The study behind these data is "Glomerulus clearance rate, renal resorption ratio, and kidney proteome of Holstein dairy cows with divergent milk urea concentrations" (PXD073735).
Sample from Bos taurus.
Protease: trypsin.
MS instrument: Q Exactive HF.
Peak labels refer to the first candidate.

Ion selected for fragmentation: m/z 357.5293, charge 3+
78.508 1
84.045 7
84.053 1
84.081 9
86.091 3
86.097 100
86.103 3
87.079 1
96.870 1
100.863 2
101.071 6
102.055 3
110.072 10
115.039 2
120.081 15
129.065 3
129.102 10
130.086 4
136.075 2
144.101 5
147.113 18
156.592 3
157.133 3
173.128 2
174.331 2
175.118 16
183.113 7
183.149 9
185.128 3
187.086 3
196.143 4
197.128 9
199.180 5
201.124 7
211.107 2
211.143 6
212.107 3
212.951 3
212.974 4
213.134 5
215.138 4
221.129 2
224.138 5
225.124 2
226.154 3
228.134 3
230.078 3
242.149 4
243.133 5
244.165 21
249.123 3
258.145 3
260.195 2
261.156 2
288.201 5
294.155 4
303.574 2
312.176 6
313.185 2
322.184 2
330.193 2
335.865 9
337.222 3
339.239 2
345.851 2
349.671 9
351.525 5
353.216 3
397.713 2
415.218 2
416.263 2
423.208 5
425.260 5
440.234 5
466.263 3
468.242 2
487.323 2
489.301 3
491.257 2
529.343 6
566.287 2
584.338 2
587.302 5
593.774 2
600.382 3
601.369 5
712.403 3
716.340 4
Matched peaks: E-H2O immonium at 84.045, L/I immonium at 86.097, a(1)+ at 101.071, E immonium at 102.055, H immonium at 110.072, F immonium at 120.081, y(2)++ at 156.592, y(1)+ at 175.118, y(3)-NH3++ at 212.107, internal-IE-CO at 215.138, b(2)-H2O+ at 224.138, b(2)-NH3+ at 225.124, b(2)+ at 242.149, internal-IE at 243.133, y(4)++ at 294.155, y(2)+ at 312.176, b(3)-H2O+ at 337.222, y(5)-H2O++ at 349.671, precursor-H2O+++ at 351.525, y(6)++ at 415.218, y(3)-NH3+ at 423.208, y(3)+ at 440.234, b(4)-H2O+ at 466.263, y(4)+ at 587.302, y(5)+ at 716.340
Top hit: QLIEFQHR
Confidence: 0.99
Modifications: none; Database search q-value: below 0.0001; Protein: Hook microtubule tethering protein 1 (HOOK1, E1BAT1); Location: 281-288; Species: Bos taurus; Order taken from the database: Q1-L2